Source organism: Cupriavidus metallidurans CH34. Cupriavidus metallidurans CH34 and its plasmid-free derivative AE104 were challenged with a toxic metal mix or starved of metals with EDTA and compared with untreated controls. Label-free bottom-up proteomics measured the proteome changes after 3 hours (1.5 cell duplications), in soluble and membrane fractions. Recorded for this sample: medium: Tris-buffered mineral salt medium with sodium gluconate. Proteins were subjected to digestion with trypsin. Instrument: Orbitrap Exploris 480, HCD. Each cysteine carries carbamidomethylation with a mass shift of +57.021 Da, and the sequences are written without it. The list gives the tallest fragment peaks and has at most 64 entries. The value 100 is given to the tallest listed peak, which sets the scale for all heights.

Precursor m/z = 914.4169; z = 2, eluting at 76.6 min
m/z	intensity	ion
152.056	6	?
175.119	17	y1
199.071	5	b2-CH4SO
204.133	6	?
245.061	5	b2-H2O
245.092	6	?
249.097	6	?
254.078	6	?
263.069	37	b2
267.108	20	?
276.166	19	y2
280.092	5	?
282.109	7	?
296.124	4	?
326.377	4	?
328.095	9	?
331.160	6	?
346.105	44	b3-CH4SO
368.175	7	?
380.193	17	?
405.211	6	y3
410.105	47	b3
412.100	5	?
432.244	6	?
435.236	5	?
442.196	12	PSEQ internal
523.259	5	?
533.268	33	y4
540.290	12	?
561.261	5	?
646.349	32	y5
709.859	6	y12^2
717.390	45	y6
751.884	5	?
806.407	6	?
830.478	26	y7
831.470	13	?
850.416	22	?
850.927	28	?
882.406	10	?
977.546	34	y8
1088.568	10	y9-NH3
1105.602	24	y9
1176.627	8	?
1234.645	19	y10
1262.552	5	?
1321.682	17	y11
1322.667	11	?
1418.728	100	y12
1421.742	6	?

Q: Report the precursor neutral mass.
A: That works out to 1826.819 Da: (m/z − 1.00728) × 2.

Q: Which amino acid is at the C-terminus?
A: Arginine, written R.

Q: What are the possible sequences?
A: M[Oxidation]DM[Oxidation]PSEQFLAIQETR
Confidence: 0.99